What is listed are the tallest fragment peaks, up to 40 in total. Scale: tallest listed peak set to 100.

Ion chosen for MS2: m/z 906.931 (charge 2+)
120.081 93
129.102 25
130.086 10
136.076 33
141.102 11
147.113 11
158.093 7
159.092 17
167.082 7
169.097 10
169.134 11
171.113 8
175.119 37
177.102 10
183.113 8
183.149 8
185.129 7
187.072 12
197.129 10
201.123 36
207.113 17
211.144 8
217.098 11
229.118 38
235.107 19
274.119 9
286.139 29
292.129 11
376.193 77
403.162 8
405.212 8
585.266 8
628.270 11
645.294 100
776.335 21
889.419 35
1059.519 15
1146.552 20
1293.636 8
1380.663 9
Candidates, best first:
#1 VEGFSFAGILM(ox)PGDSNR	99%
Chemical formula: C79H121N21O26S
Monoisotopic mass: 1811.8512 Da
Cleavages seen: 8 of 16
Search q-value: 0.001
Precursor neutral mass: 1811.847 Da
Peak identities: 120.08 -> immonium F, 158.09 -> y1-NH3+, 171.11 -> internal GI, 175.12 -> y1+, 187.07 -> internal EG, 201.12 -> a2+, 207.11 -> internal FS-CO, 217.10 -> internal FS-H2O, 229.12 -> b2+, 235.11 -> internal FS, 274.12 -> internal GFS-H2O, 286.14 -> b3+, 292.13 -> internal GFS, 376.19 -> y3+, 628.27 -> y6-NH3+, 645.29 -> y6+, 1146.55 -> y11+, 1293.64 -> y12+, 1380.66 -> y13+

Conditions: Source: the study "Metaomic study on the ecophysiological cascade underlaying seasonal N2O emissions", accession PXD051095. Long-term metaproteomics, resolved with metagenomes, was combined with ex situ kinetic tests to study the ecophysiology of a nitrous oxide (N2O)-emitting wastewater treatment plant community across seasons. The aim was to find the environmental and operational triggers of nitrification imbalance that lead to N2O emissions. Runs are activated sludge biomass samples collected over time. Conditions of this sample: organism: wastewater treatment plant microbial community; extract: total protein, tryptic peptides. Protease used: trypsin. Precursors were fragmented using HCD; instrument: Q Exactive Plus.